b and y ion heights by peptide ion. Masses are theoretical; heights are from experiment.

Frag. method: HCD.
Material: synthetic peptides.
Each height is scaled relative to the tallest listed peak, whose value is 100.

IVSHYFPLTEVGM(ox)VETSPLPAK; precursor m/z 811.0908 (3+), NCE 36
147.113 18 y1
213.160 2 b2
218.150 13 y2
315.203 100 y3
422.721 6 b7^2+
428.287 5 y4
437.251 13 b4
525.340 29 y5
529.787 2 b9^2+
594.308 5 b10^2+
600.314 30 b5
612.372 14 y6
672.353 4 b12^2+
713.419 21 y7
747.382 60 b6
842.462 32 y8
844.435 5 b7
941.530 20 y9
957.519 15 b8
1058.567 5 b9
1088.566 4 y10
1145.587 11 y11
1159.590 2 y21^2+
1187.609 18 b10
1286.678 4 b11
1343.699 5 b12

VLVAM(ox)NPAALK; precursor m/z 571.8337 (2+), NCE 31
147.113 36 y1
213.160 100 b2
260.197 10 y2
312.228 15 b3
331.234 6 y3
380.705 7 y7^2+
383.265 2 b4
416.223 16 y8^2+
465.758 27 y9^2+
499.324 18 y5
522.299 8 y10^2+
613.367 19 y6
644.344 2 b6
760.402 28 y7
831.439 74 y8
930.508 75 y9
1043.592 4 y10

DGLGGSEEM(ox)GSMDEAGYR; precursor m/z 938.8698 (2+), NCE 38
173.056 9 b2
175.119 44 y1
286.140 11 b3
338.182 11 y2
343.161 7 b4
395.204 44 y3
400.183 4 b5
466.241 72 y4
595.283 100 y5
710.310 41 y6
841.351 28 y7
928.383 24 y8
985.404 86 y9
1132.440 20 y10
1261.482 8 y11

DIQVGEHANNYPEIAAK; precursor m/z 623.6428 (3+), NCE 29
147.113 20 y1
218.150 22 y2
229.118 48 b2
289.187 25 y3
314.687 14 y6^2+
357.177 48 b3
402.271 18 y4
456.245 5 b4
531.314 8 y5
539.749 3 b10^2+
614.309 40 y11^2+
628.366 98 y6
678.831 5 y12^2+
707.341 82 y13^2+
756.876 100 y14^2+
791.430 14 y7
820.905 54 y15^2+
905.473 9 y8
1019.516 14 y9
1078.491 8 b10
1090.553 15 y10
1227.612 3 y11

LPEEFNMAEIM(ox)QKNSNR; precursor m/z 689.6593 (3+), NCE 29
175.119 27 y1
211.144 35 b2
289.162 8 y2
340.187 12 b3
376.194 19 y3
447.217 15 y7^2+
469.229 8 b4
490.237 42 y4
503.759 35 y8^2+
603.798 38 y10^2+
618.332 35 y5
669.319 42 y11^2+
726.340 54 y12^2+
746.390 23 y6
799.874 65 y13^2+
864.396 100 y14^2+
893.426 23 y7
928.917 96 y15^2+
977.443 58 y16^2+
1006.510 12 y8
1135.552 23 y9
1337.630 8 y11

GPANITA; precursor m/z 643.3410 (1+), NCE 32
155.081 28 b2
191.103 12 y2
226.119 36 b3
304.187 3 y3
340.162 100 b4
453.246 82 b5
554.293 18 b6

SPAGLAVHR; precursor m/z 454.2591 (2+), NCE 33
175.119 29 y1
185.092 37 b2
256.129 13 b3
298.187 3 y5^2+
312.178 11 y2
313.151 13 b4
326.698 2 y6^2+
362.217 4 y7^2+
410.743 32 y8^2+
411.246 33 y3
426.235 4 b5
482.283 51 y4
497.272 3 b6
595.367 17 y5
652.389 87 y6
723.426 100 y7
820.479 4 y8

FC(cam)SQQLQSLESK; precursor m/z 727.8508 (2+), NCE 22
147.113 4 y1
234.145 33 y2
308.106 79 b2
363.187 25 y3
395.138 12 b3
476.271 12 y4
523.197 12 b4
563.304 46 y5
574.301 4 y10^2+
651.255 17 b5
654.317 25 y11^2+
691.362 38 y6
764.340 17 b6
804.446 33 y7
892.398 17 b7
932.505 29 y8
979.430 4 b8
1060.563 17 y9
1092.514 8 b9
1147.595 100 y10
1221.557 8 b10

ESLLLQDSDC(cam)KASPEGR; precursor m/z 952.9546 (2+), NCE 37
175.119 14 y1
217.082 42 b2
232.140 66 y2
330.166 100 b3
361.183 4 y3
443.250 28 b4
452.719 5 y8^2+
458.236 72 y4
510.232 3 y9^2+
545.268 54 y5
553.748 8 y10^2+
556.334 4 b5
611.262 5 y11^2+
616.305 53 y6
675.291 5 y12^2+
731.833 13 y13^2+
744.400 22 y7
788.375 4 y14^2+
844.917 3 y15^2+
904.431 89 y8
1019.457 22 y9
1106.490 70 y10
1221.516 75 y11
1349.575 61 y12
1462.659 61 y13
1575.743 13 y14

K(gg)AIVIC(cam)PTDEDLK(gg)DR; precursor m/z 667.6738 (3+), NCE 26
175.119 8 y1
290.146 10 y2
314.182 13 b2
320.213 5 b5^2+
323.188 4 y4^2+
380.701 2 y5^2+
400.228 13 b6^2+
427.266 25 b3
445.222 4 y6^2+
499.279 6 b8^2+
502.736 9 y7^2+
526.335 36 b4
532.284 24 y3
553.260 3 y8^2+
556.792 2 b9^2+
601.786 100 y9^2+
621.313 2 b10^2+
639.419 79 b5
645.368 18 y4
678.827 4 b11^2+
681.801 46 y10^2+
735.369 3 b12^2+
738.343 9 y11^2+
760.395 29 y5
787.878 9 y12^2+
799.449 75 b6
844.420 12 y13^2+
856.438 3 b13^2+
879.938 2 y14^2+
889.437 29 y6
913.951 2 b14^2+
997.550 3 b8
1004.464 48 y7
1105.512 16 y8
1112.577 2 b9
1202.565 62 y9
1356.646 2 b11
1362.595 4 y10

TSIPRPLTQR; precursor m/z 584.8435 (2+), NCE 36
175.119 100 y1
189.087 65 b2
303.178 7 y2
404.225 2 y3
434.262 52 y7^2+
490.804 17 y8^2+
534.320 9 y9^2+
555.325 20 b5
614.362 98 y5
765.462 9 b7
866.509 11 b8
867.516 17 y7
994.568 20 b9

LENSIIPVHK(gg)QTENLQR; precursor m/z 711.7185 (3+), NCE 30
175.119 6 y1
243.134 21 b2
303.178 2 y2
357.177 6 b3
444.209 8 b4
530.305 4 y4
634.329 25 y9^2+
659.347 3 y5
683.863 4 y10^2+
732.389 100 y11^2+
760.395 7 y6
788.931 46 y12^2+
845.473 7 y13^2+
888.453 9 y7
888.989 13 y14^2+
946.011 27 y15^2+
1010.532 6 y16^2+
1130.591 9 y8
1267.650 5 y9
1463.771 11 y11